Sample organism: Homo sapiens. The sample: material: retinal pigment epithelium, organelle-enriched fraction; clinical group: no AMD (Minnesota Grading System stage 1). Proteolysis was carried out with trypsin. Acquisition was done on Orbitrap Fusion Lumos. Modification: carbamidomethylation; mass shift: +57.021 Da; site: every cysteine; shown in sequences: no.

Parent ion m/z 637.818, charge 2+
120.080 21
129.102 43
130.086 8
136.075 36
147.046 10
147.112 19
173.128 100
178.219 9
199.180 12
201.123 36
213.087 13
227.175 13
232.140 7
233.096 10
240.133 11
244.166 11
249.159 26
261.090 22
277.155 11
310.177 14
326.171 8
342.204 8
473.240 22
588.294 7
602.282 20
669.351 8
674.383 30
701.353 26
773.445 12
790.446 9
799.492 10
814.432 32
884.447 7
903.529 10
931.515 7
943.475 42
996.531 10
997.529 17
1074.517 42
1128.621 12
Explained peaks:
y1-H2O 129.102
y1-NH3 130.086
Imm-Y 136.075
y1 147.112
a2 173.128
b2 201.123
internal ME-CO 233.096
internal ME 261.090
y2 310.177
internal ELV 342.204
y3 473.240
y4 602.282
y5 701.353
y6 814.432
y7 943.475
y8 1074.517
Putative peptide: SLMELVEYYK [0.99]
Calculated monoisotopic mass: 1273.6264 Da
Explained intensity: 62%
Protein match: Guanine nucleotide exchange factor VAV3 (VAV3, Q9UKW4)
Position in protein: 738-747
Taxon: Homo sapiens
Residues whose order the peaks leave open: S1-L2